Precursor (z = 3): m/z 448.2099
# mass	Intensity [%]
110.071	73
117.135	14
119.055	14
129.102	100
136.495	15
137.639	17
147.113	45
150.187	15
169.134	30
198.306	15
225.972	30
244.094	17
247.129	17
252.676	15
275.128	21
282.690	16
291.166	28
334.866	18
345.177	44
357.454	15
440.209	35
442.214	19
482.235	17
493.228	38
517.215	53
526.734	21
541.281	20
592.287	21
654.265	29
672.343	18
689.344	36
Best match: (ac)-AEHHHPVSDSGK, 99%
Precursor mass error: +1.3 ppm | Backbone bonds with an ion: 7 of 11 | Observed mass: 1341.608 Da | Order not shown by the fragments: A1-H3, S8-D9, S10-G11
Annotation:
m/z 110.071: Imm-H
m/z 129.102: y1-H2O
m/z 147.113: y1
m/z 291.166: y3
m/z 345.177: y7^2
m/z 482.235: y9^2
m/z 493.228: y5
m/z 517.215: b4
m/z 526.734: b9^2
m/z 592.287: y6
m/z 654.265: b5
m/z 689.344: y7

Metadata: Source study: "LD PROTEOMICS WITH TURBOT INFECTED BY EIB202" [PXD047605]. Sample from Scophthalmus maximus. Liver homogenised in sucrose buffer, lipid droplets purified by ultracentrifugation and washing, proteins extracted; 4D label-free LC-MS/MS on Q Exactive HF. Conditions of this sample: material: liver lipid droplets; time: 48 hours post-injection; treatment: PBS injection (control). The digestion used trypsin. Instrument and fragmentation method: Q Exactive HF, HCD.